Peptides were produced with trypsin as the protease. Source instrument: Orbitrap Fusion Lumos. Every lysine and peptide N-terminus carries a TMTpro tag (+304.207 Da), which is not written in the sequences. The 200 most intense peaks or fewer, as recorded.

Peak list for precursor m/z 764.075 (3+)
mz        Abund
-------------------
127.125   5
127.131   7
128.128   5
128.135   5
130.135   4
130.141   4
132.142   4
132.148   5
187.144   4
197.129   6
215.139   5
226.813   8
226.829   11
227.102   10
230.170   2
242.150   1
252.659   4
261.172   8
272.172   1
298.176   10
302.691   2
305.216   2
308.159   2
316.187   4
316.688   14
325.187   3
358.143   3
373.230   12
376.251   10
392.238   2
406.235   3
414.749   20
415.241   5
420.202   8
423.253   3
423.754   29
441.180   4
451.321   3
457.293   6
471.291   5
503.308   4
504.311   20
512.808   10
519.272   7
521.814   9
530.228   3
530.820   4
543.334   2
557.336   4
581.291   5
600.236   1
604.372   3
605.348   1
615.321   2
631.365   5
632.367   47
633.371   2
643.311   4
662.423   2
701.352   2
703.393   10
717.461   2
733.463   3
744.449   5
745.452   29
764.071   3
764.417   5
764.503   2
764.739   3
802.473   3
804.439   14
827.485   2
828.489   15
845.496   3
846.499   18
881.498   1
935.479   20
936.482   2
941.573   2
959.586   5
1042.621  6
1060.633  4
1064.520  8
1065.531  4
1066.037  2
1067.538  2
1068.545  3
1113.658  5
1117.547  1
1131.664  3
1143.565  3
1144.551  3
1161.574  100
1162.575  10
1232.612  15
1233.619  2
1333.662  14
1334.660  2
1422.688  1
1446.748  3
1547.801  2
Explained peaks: no assignments
Rank 1: no peptide assigned
Observed mass: 2289.203 Da